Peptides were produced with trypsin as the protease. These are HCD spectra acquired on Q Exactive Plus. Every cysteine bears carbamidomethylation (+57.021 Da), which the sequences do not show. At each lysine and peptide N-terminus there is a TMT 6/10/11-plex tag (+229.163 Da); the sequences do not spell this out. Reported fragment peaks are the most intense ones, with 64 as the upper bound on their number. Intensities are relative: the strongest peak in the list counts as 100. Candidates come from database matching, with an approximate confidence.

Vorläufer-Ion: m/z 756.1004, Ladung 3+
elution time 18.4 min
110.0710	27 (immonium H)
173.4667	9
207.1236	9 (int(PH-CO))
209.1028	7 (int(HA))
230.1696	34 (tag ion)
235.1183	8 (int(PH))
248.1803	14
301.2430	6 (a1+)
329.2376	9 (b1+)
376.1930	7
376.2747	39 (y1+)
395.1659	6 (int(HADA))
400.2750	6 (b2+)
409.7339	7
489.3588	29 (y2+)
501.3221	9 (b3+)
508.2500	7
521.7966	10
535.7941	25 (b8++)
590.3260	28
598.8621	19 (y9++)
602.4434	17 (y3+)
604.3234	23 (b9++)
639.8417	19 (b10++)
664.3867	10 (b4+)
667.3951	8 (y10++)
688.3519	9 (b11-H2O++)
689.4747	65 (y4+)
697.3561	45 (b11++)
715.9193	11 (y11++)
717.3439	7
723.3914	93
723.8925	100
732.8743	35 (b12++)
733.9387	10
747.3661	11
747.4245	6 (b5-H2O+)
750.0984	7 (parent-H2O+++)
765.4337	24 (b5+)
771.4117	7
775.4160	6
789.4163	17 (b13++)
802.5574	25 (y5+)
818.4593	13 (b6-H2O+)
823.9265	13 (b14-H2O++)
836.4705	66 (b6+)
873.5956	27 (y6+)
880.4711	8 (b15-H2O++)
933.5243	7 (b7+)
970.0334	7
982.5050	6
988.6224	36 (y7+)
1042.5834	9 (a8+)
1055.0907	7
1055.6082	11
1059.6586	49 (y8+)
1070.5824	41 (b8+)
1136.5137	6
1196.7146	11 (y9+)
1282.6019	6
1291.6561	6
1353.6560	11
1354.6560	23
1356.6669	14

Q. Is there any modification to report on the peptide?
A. Negative.

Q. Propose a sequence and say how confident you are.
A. {"VATYTAPHHADAISIIK": "very high, 99%"}

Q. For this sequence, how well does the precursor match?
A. Since the calculated m/z is 756.1035, the error works out to -4.1 ppm.

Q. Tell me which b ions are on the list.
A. b1, b2, b3, b4, b5, b6, b7, b8, b9, b10, b11, b12 and b13.

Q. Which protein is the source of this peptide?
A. methylcrotonoyl-CoA carboxylase (CTHT_0013320, G0S1E6, Chaetomium thermophilum), residues 75 to 91.